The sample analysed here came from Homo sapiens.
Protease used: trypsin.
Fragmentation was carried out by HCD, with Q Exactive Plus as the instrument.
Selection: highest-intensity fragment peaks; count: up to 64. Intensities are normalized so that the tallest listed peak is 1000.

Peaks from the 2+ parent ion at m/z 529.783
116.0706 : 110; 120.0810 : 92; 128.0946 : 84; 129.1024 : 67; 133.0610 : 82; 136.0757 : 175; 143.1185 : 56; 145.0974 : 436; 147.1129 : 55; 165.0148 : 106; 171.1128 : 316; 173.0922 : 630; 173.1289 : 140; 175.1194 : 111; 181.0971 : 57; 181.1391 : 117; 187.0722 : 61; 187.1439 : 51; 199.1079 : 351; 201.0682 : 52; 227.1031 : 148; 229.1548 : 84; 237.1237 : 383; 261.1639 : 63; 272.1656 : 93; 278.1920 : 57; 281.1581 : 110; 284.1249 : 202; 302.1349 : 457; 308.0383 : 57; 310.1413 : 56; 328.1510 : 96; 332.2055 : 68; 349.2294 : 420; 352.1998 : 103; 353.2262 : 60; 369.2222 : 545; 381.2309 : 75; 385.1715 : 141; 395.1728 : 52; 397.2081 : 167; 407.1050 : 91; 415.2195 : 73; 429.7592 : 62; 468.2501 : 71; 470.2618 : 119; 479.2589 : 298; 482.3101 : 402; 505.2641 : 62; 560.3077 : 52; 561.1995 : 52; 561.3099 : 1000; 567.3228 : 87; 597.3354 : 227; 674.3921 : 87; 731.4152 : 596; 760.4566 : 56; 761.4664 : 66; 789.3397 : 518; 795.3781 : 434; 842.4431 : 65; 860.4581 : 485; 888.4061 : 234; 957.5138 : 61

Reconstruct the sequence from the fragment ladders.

Neutral mass 1057.551 Da (precursor m/z 529.783, 2+).

In the y series, reading runs from the C-terminus and begins at water plus a proton (19.018):
y1 181.1391: +162.1213 = R(+6.02)
y2 278.1920: +97.0529 = P
y3 349.2294: +71.0374 = A
y5 561.3099: +212.0805 = a mass that would fit D + P
y6 674.3921: +113.0822 = L/I
y7 731.4152: +57.0231 = G
y8 860.4581: +129.0429 = E
y9 957.5138: +97.0557 = P
How far from the last y ion to MH+? 101.04 = T

b ladder as read from the N-terminus, with a proton (1.007) as the base:
b2 199.1079: +198.1006 = a mass that would fit P + T
b3 328.1510: +129.0431 = E
b4 385.1715: +57.0205 = G

Combined: TPEGL<gap 212.0805>APR[+6.0201]. These steps give only the mass of each gap. L stands for leucine or isoleucine, which have the same mass.

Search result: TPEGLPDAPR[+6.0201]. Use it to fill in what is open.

PD weighs 212.080, for the gap of 212.0805.
Peptide mass: 1057.550 Da (calculated).

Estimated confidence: 0.99
Fragment matches: {"y_5": 561.3099, "y_7": 731.4152, "y_8": 860.4581, "y_3": 349.2294, "b_2": 199.1079, "a_2": 171.1128, "y_9++": 479.2589, "internal PEG": 284.1249, "internal PEGL": 397.2081, "b_4": 385.1715, "y_1": 181.1391, "y_5++": 281.1581, "b_3": 328.1510, "y_6": 674.3921, "y_3-NH3": 332.2055, "y_8-H2O": 842.4431, "y_2-NH3": 261.1639, "y_9": 957.5138, "y_2": 278.1920, "b_2-H2O": 181.0971, "b_3-H2O": 310.1413}